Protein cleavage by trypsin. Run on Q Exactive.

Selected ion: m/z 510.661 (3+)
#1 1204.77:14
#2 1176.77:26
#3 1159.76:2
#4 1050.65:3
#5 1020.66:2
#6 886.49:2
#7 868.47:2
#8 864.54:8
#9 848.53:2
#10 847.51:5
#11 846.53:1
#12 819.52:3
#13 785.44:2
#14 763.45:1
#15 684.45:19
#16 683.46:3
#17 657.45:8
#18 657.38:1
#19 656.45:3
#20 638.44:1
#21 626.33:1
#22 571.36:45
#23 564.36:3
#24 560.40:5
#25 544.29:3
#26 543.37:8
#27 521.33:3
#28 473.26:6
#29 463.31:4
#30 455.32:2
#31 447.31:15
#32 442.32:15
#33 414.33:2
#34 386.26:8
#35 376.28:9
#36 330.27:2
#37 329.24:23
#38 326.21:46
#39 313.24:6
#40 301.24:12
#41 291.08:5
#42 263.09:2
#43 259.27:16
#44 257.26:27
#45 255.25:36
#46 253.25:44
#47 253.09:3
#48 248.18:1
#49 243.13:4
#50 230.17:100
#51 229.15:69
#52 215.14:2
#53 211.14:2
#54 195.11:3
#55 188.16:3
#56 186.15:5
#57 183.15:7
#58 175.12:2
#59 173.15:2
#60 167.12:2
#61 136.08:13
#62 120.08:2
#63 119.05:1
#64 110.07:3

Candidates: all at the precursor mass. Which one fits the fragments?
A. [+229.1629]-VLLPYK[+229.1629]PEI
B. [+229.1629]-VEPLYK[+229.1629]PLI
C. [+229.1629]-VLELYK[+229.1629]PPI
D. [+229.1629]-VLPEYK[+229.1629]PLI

Answer: C
Counting the matched b and y ions gives 2 for A, 1 for B, 10 for C and 2 for D.

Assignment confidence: 0.99
Ion assignments:
136.08,immonium Y
167.12,int PP-CO
195.11,int PP
211.14,y2-H2O+
215.14,int LE-CO
229.15,y2+
230.17,cleaved tag
243.13,int LE
301.24,a1+
326.21,y3+
329.24,b1+
414.33,a2+
442.32,b2+
455.32,int K[+229.1629]P
521.33,int YK[+229.1629]
543.37,a3+
571.36,b3+
656.45,a4+
683.46,y4+
684.45,b4+
763.45,int ELYK[+229.1629]
819.52,a5+
846.53,y5+
847.51,b5+
1176.77,a6+
1204.77,b6+